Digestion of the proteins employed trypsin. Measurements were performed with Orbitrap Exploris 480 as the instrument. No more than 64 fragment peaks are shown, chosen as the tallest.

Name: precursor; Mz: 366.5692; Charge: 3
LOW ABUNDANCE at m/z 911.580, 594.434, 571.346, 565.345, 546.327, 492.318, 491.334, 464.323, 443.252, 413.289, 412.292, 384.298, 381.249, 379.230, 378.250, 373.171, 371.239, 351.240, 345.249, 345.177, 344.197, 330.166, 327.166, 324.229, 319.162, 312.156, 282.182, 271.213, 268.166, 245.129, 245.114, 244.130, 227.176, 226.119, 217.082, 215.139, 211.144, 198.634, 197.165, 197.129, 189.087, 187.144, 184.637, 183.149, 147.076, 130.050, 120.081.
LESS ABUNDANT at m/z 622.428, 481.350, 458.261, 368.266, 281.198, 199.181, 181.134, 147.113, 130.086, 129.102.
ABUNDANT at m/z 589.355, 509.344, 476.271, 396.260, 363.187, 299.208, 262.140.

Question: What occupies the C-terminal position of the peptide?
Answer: The residue is lysine (K).

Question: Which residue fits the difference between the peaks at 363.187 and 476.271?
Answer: Taking the difference yields 113.084, in agreement with leucine or isoleucine (L/I), residue mass 113.084.

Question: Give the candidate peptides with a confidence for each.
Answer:
#1 KGIPILLTDK	99%

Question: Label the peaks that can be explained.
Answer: 129.102 (y1-H2O); 130.086 (y1-NH3); 147.113 (y1); 183.149 (int IP-CO); 187.144 (int LT-CO); 189.087 (int TD-CO); 197.129 (int LT-H2O); 198.634 (b4^2); 199.181 (int IL-CO); 211.144 (int IP); 215.139 (int LT); 217.082 (int TD); 227.176 (int IL); 244.130 (y2-H2O); 245.114 (y2-NH3); 262.140 (y2); 268.166 (int GIP); 271.213 (a3); 281.198 (b3-H2O); 282.182 (b3-NH3); 299.208 (b3); 312.156 (int LTD-H2O); 324.229 (int IPI); 330.166 (int LTD); 345.177 (y3-H2O); 363.187 (y3); 368.266 (a4); 378.250 (b4-H2O); 379.230 (b4-NH3); 381.249 (int GIPI); 396.260 (b4); 443.252 (int LLTD); 458.261 (y4-H2O); 476.271 (y4); 481.350 (a5); 491.334 (b5-H2O); 492.318 (b5-NH3); 509.344 (b5); 571.346 (y5-H2O); 589.355 (y5); 594.434 (a6); 622.428 (b6)